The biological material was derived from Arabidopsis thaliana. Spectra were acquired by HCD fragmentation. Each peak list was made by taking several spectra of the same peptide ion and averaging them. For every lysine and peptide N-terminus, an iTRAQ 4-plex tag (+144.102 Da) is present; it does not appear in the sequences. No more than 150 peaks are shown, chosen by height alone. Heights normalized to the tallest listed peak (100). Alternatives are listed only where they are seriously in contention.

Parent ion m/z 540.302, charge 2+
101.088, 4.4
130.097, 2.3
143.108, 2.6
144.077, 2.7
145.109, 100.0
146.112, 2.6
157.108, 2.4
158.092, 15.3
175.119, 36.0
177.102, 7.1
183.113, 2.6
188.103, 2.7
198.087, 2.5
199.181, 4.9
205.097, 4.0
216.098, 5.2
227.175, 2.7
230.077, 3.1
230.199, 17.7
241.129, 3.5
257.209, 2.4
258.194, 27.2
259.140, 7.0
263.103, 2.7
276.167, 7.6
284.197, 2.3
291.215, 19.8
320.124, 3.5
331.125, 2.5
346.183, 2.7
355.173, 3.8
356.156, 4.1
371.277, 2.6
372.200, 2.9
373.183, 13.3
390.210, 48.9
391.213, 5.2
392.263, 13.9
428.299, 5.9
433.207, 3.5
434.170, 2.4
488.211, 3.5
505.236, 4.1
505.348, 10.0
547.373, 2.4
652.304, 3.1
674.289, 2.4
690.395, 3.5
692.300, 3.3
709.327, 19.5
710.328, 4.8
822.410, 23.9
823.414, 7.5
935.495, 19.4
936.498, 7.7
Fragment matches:
y1 175.12
y2 276.17
y3 390.21
y4 505.24
y5 652.30
y6 709.33
y7 822.41
b1 258.19
b2 371.28
b3 428.30
b5 690.40
y1-H2O 157.11
y1-NH3 158.09
y2-NH3 259.14
y3-H2O 372.20
y3-NH3 373.18
y4-NH3 488.21
y6-NH3 692.30
a1 230.20
int(GF-CO) 177.10
int(NT-CO) 188.10
int(NT-H2O) 198.09
int(GF) 205.10
int(NT) 216.10
int(DN) 230.08
int(FD) 263.10
int(GFD) 320.12
int(DNT) 331.13
int(IGFD) 433.21
int(GFDN) 434.17
intact tag 145.11
intact tag M+1 146.11
y3 M+1 391.21
y6 M+1 710.33
y7 M+1 823.41
Top candidate: IIGFDNTR (very strong)
Molecular formula: C45[13C]3H78N13[15N]O14; Theoretical neutral mass: 1078.5893 Da